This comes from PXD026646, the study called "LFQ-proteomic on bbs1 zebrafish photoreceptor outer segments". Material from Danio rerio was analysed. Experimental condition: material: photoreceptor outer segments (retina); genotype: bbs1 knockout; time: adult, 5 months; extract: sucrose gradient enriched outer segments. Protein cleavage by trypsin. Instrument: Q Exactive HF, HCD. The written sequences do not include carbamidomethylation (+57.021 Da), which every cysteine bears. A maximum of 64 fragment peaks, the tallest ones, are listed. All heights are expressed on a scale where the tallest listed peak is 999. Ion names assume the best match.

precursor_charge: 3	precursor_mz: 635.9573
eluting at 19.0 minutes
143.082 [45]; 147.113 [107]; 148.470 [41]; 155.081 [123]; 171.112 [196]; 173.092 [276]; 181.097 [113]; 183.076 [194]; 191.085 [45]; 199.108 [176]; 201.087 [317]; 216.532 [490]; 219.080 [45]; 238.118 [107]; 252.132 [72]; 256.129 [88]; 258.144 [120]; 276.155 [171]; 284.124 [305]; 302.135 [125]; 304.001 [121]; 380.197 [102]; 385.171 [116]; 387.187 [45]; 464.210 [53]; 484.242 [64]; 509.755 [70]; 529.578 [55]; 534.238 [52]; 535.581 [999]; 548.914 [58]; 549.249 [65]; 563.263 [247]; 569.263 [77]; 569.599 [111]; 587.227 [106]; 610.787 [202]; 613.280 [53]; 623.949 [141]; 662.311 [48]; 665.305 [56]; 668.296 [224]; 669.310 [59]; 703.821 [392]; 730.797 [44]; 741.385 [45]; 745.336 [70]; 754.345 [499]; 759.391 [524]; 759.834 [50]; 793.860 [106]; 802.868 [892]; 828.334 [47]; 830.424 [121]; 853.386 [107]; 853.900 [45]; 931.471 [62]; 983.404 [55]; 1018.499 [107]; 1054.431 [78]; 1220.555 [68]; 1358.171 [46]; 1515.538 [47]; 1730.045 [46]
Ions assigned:
mz,ion
147.113,y1 +K
276.155,y2 +E
534.238,y4 +EE
759.391,y6 +PK
380.197,y6++
830.424,y7 +A
931.471,y8 +T
1018.499,y9 +S
509.755,y9++
1220.555,y11 +SN(deam)
610.787,y11++
668.296,y12++ +D
703.821,y13++ +A
754.345,y14++ +T
802.868,y15++ +P
535.581,y15+++
853.386,y16++ +T
569.263,y16+++
201.087,b2 +EA
302.135,b3 +T
258.144,y2-H2O
387.187,y3-H2O
741.385,y6-H2O
745.336,y14-H2O++
793.860,y15-H2O++
183.076,b2-H2O
284.124,b3-H2O
173.092,a2
171.112,int(TP-CO)
181.097,int(TP-H2O)
199.108,int(TP)
385.171,int(PTAD)
484.242,int(PKEE)
587.227,int(PTADSN(deam))
613.280,int(PKEEE)
569.599,y16+++ M+1
Proposed peptide: EATPTADSN(deam)STAPKEEEK [confident, 98%]
Modified residues: deamidation on N9
Chemical formula: C77H124N20O36
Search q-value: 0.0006
Protein's organism: Danio rerio
Stretches of unproven order: E1-A2, S8-N9, P13-K14